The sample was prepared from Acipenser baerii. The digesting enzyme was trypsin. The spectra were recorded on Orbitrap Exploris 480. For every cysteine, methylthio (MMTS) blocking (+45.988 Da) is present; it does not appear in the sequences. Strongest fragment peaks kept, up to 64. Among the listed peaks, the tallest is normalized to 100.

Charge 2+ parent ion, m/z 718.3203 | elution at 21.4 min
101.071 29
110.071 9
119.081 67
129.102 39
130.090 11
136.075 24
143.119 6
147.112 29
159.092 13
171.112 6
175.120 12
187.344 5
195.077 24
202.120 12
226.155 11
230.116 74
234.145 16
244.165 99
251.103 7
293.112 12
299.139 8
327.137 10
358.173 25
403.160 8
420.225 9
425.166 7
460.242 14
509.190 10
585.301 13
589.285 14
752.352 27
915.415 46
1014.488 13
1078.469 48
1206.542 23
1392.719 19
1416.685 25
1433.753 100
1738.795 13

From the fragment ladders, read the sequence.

A precursor at m/z 718.3203 with charge 2+ means a neutral mass of 1434.626 Da.

The y series goes from the C-terminus, and its starting value is water plus a proton (19.018):
y1 147.112: +128.094 = K
y2 244.165: +97.053 = P
y4 460.242: +216.077 = a gap consistent with D + T, or E + S
y5 589.285: +129.043 = E
y6 752.352: +163.067 = Y
y7 915.415: +163.063 = Y
y8 1078.469: +163.054 = Y
y9 1206.542: +128.073 = Q
MH+ minus the last y ion: 229.09 = a gap consistent with Q + T

We read the b series from the N-terminus, starting from a proton (1.007):
b2 230.116: +229.109 = a gap consistent with Q + T
b3 358.173: +128.057 = Q

Reading, N- to C-terminus: [gap 229.109]QYYYE[gap 216.077]PK (unresolved stretches are given as masses).

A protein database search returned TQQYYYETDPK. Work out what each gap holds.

Gap 229.109 -> TQ (229.106)
Gap 216.077 -> TD (216.075)
Calculated mass 1434.630 Da; observed 1434.626 Da.

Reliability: secure, 99%
Ions assigned:
147.112 → y1
244.165 → y2
460.242 → y4
589.285 → y5
752.352 → y6
915.415 → y7
1078.469 → y8
1206.542 → y9
230.116 → b2
358.173 → b3
129.102 → y1-H2O
226.155 → y2-H2O
202.120 → a2
293.112 → internal YE
299.139 → internal YY-CO
327.137 → internal YY
509.190 → internal YETD
101.071 → imm Q
136.075 → imm Y